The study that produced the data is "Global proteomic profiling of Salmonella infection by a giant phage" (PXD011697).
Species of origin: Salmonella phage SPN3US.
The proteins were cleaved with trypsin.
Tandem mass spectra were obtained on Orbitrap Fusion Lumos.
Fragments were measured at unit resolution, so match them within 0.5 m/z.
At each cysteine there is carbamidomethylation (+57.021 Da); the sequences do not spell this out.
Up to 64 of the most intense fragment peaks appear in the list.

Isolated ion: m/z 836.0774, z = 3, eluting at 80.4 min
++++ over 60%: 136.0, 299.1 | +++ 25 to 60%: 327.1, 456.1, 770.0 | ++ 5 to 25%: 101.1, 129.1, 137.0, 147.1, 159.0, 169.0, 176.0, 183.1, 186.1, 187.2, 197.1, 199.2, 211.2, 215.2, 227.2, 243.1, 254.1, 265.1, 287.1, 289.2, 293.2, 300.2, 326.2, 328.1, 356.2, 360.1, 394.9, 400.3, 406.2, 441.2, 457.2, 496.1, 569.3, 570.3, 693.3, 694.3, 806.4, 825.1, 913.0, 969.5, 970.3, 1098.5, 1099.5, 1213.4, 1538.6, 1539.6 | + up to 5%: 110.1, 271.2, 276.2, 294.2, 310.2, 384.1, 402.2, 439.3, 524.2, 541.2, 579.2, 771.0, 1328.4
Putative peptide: YYELLTGQPLDDEYINRFEK, 99%
Mods: none
Chemical formula: C115H168N26O37
Calculated mass: 2505.2064 Da
Explained intensity: 56%
Cleavages seen: 13 of 19
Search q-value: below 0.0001
Protein match: Uncharacterized protein (SPN3US_0109, G5DEK2)
Position in protein: 33-52
Species: Salmonella phage
Precursor neutral mass: 2505.210 Da
Order not fixed by the main ion series: T6-Q8, P9-D11, R17-F18
Fragment annotation:
* 147.1 = y1
* 276.2 = y2
* 579.2 = y4
* 693.3 = y5
* 806.4 = y6
* 969.5 = y7
* 1098.5 = y8
* 1213.4 = y9
* 1538.6 = y12
* 770.0 = y12^2
* 913.0 = y15^2
* 327.1 = b2
* 456.1 = b3
* 569.3 = b4
* 129.1 = y1-H2O
* 406.2 = y3-NH3
* 299.1 = a2
* 541.2 = a4
* 136.0 = immonium Y
* 457.2 = b3 isotope
* 694.3 = y5 isotope
* 1099.5 = y8 isotope
* 1539.6 = y12 isotope